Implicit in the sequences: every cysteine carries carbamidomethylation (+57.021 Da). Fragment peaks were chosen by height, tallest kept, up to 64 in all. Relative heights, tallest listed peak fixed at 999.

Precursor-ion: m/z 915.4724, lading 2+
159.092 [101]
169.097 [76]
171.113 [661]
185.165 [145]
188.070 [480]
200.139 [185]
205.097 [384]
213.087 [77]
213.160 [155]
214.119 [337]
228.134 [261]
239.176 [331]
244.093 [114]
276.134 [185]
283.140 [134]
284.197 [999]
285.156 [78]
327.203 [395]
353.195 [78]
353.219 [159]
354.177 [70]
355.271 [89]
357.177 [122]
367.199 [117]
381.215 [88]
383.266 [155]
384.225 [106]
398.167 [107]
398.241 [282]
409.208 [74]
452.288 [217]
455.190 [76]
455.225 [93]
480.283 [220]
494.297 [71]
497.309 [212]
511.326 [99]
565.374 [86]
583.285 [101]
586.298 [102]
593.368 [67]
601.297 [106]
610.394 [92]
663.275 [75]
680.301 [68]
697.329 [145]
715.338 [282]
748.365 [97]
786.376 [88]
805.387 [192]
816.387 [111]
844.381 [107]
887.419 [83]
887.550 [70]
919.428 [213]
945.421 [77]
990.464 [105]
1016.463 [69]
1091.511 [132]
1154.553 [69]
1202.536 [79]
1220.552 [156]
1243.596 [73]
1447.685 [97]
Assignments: 205.097 (y1 +W), 276.134 (y2 +A), 748.365 (y6), 805.387 (y7 +G), 919.428 (y8 +N), 990.464 (y9 +A), 1091.511 (y10 +T), 1220.552 (y11 +E), 1447.685 (y13 +NI), 171.113 (b2 +VA), 284.197 (b3 +I), 383.266 (b4 +V), 497.309 (b5 +N), 610.394 (b6 +I), 1202.536 (y11-18), 715.338 (y13-18(2+)), 480.283 (b5-17), 593.368 (b6-17), 355.271 (a4), 185.165 (int IV-28), 200.139 (int NI-28), 213.160 (int IV), 214.119 (int VN), 228.134 (int NI), 244.093 (int NE), 327.203 (int IVN), 357.177 (int NIE), 398.241 (int AIVN), 159.092 (Imm-W)
Best candidate: VAIVNIETANGKNETAW (confidence 0.99)
Modifications: none | Formula: C80H128N22O27 | Monoisotopic mass: 1828.9319 Da | Share of listed intensity explained: 62% | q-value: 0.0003 | From protein: Ubiquinone biosynthesis monooxygenase COQ6, mitochondrial (coq-6, O01884) | Location: 211-227 | Species: Caenorhabditis elegans | Observed mass: 1828.930 Da | Order taken from the database: V1-A2, K12-T15

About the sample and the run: This one is from Caenorhabditis elegans. The sample: strain: syp-4::ha(ie29); gfp::cosa-1(meIs8); genotype: HA-tagged SYP-4, GFP-tagged COSA-1; material: meiotic nuclei from germline; time: young adult (48 hours after L1); medium: peptone-enriched nematode growth medium with E. coli OP50; treatment: bait: anti-HA antibody (SYP-4::HA); extract: anti-HA immunoprecipitation, in-gel digestion. Proteolysis: chymotrypsin.